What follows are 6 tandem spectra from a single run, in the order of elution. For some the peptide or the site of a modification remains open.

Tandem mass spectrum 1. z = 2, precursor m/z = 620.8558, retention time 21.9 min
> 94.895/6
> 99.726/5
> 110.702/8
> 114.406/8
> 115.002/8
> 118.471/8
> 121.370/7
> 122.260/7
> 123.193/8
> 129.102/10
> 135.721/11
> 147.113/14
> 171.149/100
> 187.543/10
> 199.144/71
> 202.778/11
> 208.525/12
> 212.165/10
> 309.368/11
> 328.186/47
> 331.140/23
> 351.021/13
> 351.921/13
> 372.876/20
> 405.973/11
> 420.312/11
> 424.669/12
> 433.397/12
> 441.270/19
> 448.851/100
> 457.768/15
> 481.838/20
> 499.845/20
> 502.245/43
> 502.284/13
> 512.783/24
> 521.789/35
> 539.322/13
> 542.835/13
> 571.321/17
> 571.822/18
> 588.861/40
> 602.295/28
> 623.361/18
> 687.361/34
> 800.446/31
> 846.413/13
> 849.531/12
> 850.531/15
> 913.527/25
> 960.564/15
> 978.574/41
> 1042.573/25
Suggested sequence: VVELIK(+57.02)HM(+15.99)AK - 0.70
Precursor neutral mass: 1239.697 Da
Peak labels: y1 = 147.113, y4 = 502.245, y5 = 687.361, y6 = 800.446, y7 = 913.527, y8 = 1042.573, y8++ = 521.789, y9++ = 571.321, b2 = 199.144, b3 = 328.186, b4 = 441.270, y1-H2O = 129.102, y5-CH4SO = 623.361, y7-CH4SO = 849.531, y8-CH4SO = 978.574, y8-H2O++ = 512.783, y9-CH4SO++ = 539.322, a2 = 171.149, precursor-CH4SO++ = 588.861, y9++ iso1 = 571.822

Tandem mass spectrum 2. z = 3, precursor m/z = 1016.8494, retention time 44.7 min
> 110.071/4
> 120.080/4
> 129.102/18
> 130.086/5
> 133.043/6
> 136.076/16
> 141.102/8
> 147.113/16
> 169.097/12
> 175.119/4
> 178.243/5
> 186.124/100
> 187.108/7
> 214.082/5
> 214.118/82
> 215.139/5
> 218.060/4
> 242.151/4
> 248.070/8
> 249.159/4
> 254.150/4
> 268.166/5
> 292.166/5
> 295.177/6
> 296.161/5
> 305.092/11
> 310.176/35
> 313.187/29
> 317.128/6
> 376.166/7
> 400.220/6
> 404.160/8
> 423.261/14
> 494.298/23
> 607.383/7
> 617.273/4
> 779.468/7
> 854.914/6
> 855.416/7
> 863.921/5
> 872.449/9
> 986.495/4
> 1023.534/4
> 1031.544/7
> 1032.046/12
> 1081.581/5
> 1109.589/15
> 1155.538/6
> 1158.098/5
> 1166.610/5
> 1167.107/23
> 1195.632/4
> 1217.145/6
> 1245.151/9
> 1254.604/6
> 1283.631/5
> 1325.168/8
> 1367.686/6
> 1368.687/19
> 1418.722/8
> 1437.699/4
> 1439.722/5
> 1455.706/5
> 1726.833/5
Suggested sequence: NVVSC(+57.02)GVN(+0.98)GVTTELNRPINEDATIALYK - 0.95
Formula: C130H214N36O46S
Share of listed intensity explained: 78%
Species: Prevotella intermedia
Precursor neutral mass: 3047.526 Da
Residues whose order the peaks leave open: N1-V2, G9-V10, T11-N19, E20-D21, A22-T23
Peak labels: y1 = 147.113, y2 = 310.176, y3 = 423.261, y4 = 494.298, y5 = 607.383, y7 = 779.468, y9 = 1023.534, y18++ = 1031.544, y20++ = 1109.589, y21++ = 1167.107, y23++ = 1245.151, y24++ = 1325.168, y25++ = 1368.687, b2 = 214.118, b3 = 313.187, b4 = 400.220, b6 = 617.273, y1-H2O = 129.102, y1-NH3 = 130.086, y2-H2O = 292.166, y21-H2O++ = 1158.098, b3-H2O = 295.177, b3-NH3 = 296.161, a2 = 186.124, internal VS-H2O = 169.097, internal VS = 187.108, internal TI = 215.139, internal C(+57.02)G = 218.060, internal SC(+57.02) = 248.070, internal SC(+57.02)G = 305.092, internal C(+57.02)GV = 317.128, internal VSC(+57.02)G = 404.160, immonium C(cam) = 133.043, immonium Y = 136.076, y18++ iso1 = 1032.046

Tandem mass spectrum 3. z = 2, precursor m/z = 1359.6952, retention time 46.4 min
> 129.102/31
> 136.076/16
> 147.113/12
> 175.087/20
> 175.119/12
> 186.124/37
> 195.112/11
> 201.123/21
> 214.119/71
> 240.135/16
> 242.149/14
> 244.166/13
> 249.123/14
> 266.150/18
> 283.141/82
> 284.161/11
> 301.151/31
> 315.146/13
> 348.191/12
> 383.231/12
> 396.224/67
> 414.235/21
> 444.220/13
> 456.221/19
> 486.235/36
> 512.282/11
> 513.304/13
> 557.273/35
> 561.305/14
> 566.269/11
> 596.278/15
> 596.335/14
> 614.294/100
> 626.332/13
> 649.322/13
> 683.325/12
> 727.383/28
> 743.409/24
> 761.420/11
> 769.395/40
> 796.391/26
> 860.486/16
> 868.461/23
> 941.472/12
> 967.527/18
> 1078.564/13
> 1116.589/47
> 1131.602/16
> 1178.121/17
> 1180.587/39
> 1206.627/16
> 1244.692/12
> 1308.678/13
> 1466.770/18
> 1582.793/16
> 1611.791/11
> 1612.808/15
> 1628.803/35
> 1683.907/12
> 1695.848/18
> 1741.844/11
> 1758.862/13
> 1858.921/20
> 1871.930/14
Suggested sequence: NVSIVTFVYNDSGVQQVVK(+57.02)QHVNS - 0.75
Precursor neutral mass: 2717.376 Da
Peak labels: y4 = 456.221, y6 = 769.395, y7 = 868.461, y8 = 967.527, y13 = 1466.770, y15 = 1695.848, y16 = 1858.921, b2 = 214.119, b3 = 301.151, b4 = 414.235, b5 = 513.304, b7 = 761.420, b8 = 860.486, y5-H2O = 566.269, y9-NH3 = 1078.564, y10-NH3 = 1206.627, b3-H2O = 283.141, b4-H2O = 396.224, b6-H2O = 596.335, b7-H2O = 743.409, a2 = 186.124, internal SI = 201.123, internal TF = 249.123, internal VTF = 348.191, immonium Y = 136.076

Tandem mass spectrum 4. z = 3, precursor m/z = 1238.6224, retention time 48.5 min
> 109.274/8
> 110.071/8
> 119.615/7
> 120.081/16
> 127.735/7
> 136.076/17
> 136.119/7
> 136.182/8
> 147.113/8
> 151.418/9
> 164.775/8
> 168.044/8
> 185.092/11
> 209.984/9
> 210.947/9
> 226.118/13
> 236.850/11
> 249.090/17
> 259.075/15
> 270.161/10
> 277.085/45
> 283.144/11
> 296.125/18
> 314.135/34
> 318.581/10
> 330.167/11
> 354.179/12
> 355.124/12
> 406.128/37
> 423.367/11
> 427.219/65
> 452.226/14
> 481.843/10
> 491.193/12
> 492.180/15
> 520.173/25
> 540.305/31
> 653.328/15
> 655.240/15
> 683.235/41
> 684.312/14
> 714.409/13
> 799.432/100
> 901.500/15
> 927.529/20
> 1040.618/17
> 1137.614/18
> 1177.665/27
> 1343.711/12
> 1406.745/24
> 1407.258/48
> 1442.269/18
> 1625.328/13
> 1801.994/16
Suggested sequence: M(+15.99)EENYFAPSELIINEDGGIFHLHLKPQQLADK picked at isotope +1 - 0.90
Formula: C167H254N42O52S
Share of listed intensity explained: 76%
Precursor neutral mass: 3712.845 Da (M+1 peak)
Residues whose order the peaks leave open: M1-E2, P8-D16, G17-F20, H21-L22, P26-D31
Peak labels: y1 = 147.113, y7 = 799.432, y8 = 927.529, y9 = 1040.618, y10 = 1177.665, y12++ = 714.409, y16 = 1801.994, y16++ = 901.500, y25++ = 1406.745, y26++ = 1442.269, b2 = 277.085, b3 = 406.128, b4 = 520.173, b5 = 683.235, b2-H2O = 259.075, a2 = 249.090, a4 = 492.180, a5 = 655.240, internal PS = 185.092, internal PQ = 226.118, internal PSE-H2O = 296.125, internal PSE = 314.135, internal SEL = 330.167, internal PQQ = 354.179, internal PSEL = 427.219, internal PSELI = 540.305, internal PQQLAD = 653.328, immonium H = 110.071, immonium F = 120.081, immonium Y = 136.076, y25++ iso1 = 1407.258

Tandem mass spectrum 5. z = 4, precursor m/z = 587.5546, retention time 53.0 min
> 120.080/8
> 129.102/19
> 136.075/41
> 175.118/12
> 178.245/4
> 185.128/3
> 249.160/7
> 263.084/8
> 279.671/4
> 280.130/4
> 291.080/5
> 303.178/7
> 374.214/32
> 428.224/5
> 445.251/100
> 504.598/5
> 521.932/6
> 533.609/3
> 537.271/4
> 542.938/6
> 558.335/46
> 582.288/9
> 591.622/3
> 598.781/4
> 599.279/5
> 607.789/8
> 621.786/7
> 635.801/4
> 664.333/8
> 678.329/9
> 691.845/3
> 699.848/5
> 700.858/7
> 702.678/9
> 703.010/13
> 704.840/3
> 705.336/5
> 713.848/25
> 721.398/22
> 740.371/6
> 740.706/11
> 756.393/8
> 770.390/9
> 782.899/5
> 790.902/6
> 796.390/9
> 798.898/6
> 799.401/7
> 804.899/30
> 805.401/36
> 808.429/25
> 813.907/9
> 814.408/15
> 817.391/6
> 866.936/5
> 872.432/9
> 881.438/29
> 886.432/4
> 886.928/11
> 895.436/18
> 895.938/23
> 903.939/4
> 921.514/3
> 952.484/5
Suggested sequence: KLDAINEYGSILALSYIAAQR with a calcium ion in place of two protons (+37.947 Da); the site is not settled - 0.90
Precursor neutral mass: 2346.189 Da
Peak labels: y1 = 175.118, y2 = 303.178, y3 = 374.214, y4 = 445.251, y5 = 558.335, y5++ = 279.671, y6 = 721.398, y7 = 808.429, y8 = 921.514, y16++ = 903.939, b11++ = 621.786, b12++ = 678.329, b13++ = 713.848, b14++ = 770.390, b15++ = 813.907, b16++ = 895.436, y4-NH3 = 428.224, b13-H2O++ = 704.840, b13-NH3++ = 705.336, b15-H2O++ = 804.899, b16-H2O++ = 886.432, b16-NH3++ = 886.928, internal AI = 185.128, immonium Y = 136.075, b15-H2O++ iso1 = 805.401, b15++ iso1 = 814.408, b16++ iso1 = 895.938

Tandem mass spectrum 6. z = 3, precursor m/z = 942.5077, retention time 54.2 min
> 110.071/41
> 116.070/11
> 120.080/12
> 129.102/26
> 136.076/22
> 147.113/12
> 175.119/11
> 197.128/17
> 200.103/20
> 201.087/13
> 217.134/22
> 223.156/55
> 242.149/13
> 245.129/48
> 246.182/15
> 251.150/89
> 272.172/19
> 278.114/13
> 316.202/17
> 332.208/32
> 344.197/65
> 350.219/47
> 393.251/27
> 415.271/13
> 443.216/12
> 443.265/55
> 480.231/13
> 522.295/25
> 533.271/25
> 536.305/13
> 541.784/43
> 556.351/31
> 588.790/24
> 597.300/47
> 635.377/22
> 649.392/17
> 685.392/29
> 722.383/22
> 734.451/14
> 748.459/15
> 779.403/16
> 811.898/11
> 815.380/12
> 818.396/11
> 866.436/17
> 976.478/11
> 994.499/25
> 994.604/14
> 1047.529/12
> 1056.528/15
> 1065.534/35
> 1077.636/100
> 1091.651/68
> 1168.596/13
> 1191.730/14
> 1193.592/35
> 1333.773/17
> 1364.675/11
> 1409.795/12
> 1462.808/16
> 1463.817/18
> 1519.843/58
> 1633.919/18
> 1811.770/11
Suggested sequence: HLVKEDGSQAQLGEELPFVVIE(+14.02)FVK - 0.55; HLVKEDGSQAQLGEE(+14.02)LPFVVIEFVK - 0.30
Precursor neutral mass: 2824.501 Da
Peak labels (best match): y1 = 147.113, y2 = 246.182, y3 = 393.251, y3++ = 197.128, y4 = 536.305, y5 = 649.392, y6 = 748.459, y8 = 994.604, y9 = 1091.651, y11 = 1333.773, y12 = 1462.808, y13 = 1519.843, b2 = 251.150, b3 = 350.219, b6 = 722.383, b7 = 779.403, b8 = 866.436, b9 = 994.499, b10 = 1065.534, b10++ = 533.271, b11 = 1193.592, b11++ = 597.300, y1-H2O = 129.102, b3-H2O = 332.208, b9-H2O = 976.478, b10-H2O = 1047.529, b11-NH3++ = 588.790, a2 = 223.156, internal QA = 200.103, internal PF-CO = 217.134, internal QL = 242.149, internal PF = 245.129, internal PFV = 344.197, internal PFVV = 443.265, internal PFVVI = 556.351, immonium H = 110.071, immonium F = 120.080, y12 iso1 = 1463.817

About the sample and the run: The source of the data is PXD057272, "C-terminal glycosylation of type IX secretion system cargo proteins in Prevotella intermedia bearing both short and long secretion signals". The specimen is from Prevotella intermedia ATCC 25611 = DSM 20706. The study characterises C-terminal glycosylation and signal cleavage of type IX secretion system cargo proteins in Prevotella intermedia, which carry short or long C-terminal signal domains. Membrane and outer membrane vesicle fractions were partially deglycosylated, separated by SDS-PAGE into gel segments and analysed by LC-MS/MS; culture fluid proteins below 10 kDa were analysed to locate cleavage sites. Conditions of this sample: strain: ATCC 25611; medium: brain-heart infusion and tryptic soy broth with hemin, vitamin K and cysteine; time: 24 h growth. Protease for the digest: trypsin. Acquisition instrument: Orbitrap Fusion Lumos.